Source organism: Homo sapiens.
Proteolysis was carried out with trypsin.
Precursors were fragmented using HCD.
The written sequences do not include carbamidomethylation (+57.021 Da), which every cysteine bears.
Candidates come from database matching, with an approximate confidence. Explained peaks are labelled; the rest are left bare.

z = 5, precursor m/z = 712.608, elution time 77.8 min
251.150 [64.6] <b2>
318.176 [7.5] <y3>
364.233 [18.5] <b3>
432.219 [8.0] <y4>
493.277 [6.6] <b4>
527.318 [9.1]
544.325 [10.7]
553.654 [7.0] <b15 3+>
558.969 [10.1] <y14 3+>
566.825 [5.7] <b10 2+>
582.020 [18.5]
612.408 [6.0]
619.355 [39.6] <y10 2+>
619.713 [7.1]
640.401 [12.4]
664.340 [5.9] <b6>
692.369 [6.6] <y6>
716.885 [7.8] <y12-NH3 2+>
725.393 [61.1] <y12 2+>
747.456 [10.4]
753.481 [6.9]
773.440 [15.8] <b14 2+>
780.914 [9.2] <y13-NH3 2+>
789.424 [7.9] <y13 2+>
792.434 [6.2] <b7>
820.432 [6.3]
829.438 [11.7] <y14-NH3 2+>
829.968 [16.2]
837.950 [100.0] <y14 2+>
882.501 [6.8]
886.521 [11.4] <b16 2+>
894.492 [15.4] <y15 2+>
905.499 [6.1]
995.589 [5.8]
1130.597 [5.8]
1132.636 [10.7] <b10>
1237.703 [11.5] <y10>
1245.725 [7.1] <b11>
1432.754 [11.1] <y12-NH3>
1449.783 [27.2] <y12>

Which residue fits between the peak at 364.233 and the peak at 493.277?
Gap: 129.044 | Match: glutamate (E) | Residue mass: 129.043

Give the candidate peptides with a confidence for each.
LHLEGNKLQVLGKDLLLPQPDLRYLFLNGNK [99%]

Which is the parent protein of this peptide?
Leucine-rich alpha-2-glycoprotein (LRG1, P02750), residues 217 to 247.

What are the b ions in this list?
b2, b3, b4, b6, b7, b10, b11, b14, b15 and b16.

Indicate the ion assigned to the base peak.
At m/z 837.950: y14 2+, corresponding to the last 14 residues (PQPDLRYLFLNGNK), charge 2+.

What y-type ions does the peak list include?
y3, y4, y6, y10, y12, y13, y14 and y15.